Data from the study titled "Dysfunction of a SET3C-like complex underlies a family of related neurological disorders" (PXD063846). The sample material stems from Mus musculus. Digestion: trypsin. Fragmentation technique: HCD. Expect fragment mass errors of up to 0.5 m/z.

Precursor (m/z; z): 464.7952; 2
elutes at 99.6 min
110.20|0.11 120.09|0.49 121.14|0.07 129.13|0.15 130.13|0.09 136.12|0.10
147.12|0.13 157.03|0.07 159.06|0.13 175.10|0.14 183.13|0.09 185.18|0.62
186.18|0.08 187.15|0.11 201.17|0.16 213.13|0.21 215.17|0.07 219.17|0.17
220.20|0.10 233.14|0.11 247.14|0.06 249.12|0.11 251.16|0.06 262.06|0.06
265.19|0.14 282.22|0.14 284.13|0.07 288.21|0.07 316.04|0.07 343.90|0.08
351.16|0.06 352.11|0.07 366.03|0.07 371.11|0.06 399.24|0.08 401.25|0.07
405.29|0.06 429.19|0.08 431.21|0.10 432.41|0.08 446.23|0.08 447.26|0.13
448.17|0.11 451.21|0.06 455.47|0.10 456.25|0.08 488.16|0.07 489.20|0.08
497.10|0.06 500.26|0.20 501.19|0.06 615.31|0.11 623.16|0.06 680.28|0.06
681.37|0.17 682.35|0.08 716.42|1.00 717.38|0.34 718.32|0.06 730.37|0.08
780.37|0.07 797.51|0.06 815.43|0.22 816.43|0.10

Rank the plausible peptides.
IVTDVLLR
Estimated confidence: high
Also possible: nothing close

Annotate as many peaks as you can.
157.03 [y1-H2O], 175.10 [y1], 185.18 [a2], 213.13 [b2], 288.21 [y2], 401.25 [y3], 429.19 [b4], 500.26 [y4], 501.19 [y4 isotope], 615.31 [y5], 716.42 [y6], 717.38 [y6 isotope], 797.51 [y7-H2O], 815.43 [y7], 816.43 [y7 isotope]

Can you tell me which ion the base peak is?
The ion observed at m/z 716.42 is y6. It represents the last 6 residues (TDVLLR), charge 1+.

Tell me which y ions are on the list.
y1, y2, y3, y4, y5, y6 and y7.